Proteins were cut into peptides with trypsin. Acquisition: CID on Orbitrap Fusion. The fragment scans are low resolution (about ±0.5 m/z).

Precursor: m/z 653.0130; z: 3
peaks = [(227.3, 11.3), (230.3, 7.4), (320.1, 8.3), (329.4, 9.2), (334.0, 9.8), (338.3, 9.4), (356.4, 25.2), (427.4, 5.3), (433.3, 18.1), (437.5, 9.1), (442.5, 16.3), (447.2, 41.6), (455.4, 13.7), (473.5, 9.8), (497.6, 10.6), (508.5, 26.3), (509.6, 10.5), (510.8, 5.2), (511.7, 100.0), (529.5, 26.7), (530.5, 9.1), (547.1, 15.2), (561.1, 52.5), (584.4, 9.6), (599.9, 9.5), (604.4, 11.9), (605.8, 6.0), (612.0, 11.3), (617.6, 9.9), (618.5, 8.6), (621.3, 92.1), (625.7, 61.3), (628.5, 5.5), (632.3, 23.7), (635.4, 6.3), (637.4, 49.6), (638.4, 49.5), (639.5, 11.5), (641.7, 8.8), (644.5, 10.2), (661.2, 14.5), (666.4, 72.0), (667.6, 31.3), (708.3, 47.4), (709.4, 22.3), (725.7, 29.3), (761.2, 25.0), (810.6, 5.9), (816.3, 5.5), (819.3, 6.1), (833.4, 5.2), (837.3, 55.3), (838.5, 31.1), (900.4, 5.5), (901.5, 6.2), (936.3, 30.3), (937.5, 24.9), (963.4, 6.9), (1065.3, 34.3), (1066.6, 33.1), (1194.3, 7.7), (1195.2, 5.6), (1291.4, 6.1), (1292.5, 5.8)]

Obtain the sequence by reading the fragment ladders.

At charge 3+, a precursor m/z of 653.0130 gives a neutral mass of 1956.017 Da.

Take water plus a proton (19.018) as the start and read the y series from the C-terminus:
y2 338.3: +319.3 = tentatively R + Y, order unknown
y3 437.5: +99.2 = V
y4 508.5: +71.0 = A
y5 637.4: +128.9 = E
y6 708.3: +70.9 = A
y7 837.3: +129.0 = E
y8 936.3: +99.0 = V
y 1291.4: +355.1 = a gap (residues unknown)
What remains between the final y ion and the whole peptide (MH+)? 665.6 = a gap (residues unknown)

Stepping through the b ions from the N-terminus, beginning from a proton (1.007):
b1 329.4: +328.4 = V with the terminal +229.16
b2 442.5: +113.1 = L/I
b3 529.5: +87.0 = S
b4 666.4: +136.9 = H

Partial sequence: (tmt)-VLSH(355.1 Da)VEAEAV(319.3 Da). Leu and Ile weigh the same, so both are written L.

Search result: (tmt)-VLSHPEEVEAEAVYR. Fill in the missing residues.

- PEE: calculated 355.138, observed 355.1
- YR: calculated 319.164, observed 319.3
Calculated mass 1956.016 Da; observed 1956.017 Da.

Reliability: secure
Peaks accounted for: [(338.3, "y2+"), (437.5, "y3+"), (508.5, "y4+"), (637.4, "y5+"), (708.3, "y6+"), (837.3, "y7+"), (936.3, "y8+"), (1291.4, "y11+"), (329.4, "b1+"), (442.5, "b2+"), (529.5, "b3+"), (666.4, "b4+"), (334.0, "b4++"), (447.2, "b6++"), (511.7, "b7++"), (561.1, "b8++"), (625.7, "b9++"), (661.2, "b10++"), (725.7, "b11++"), (761.2, "b12++"), (810.6, "b13++"), (320.1, "y2-H2O+"), (509.6, "y4+ isotope"), (530.5, "b3+ isotope"), (667.6, "b4+ isotope"), (709.4, "y6+ isotope"), (1292.5, "y11+ isotope")]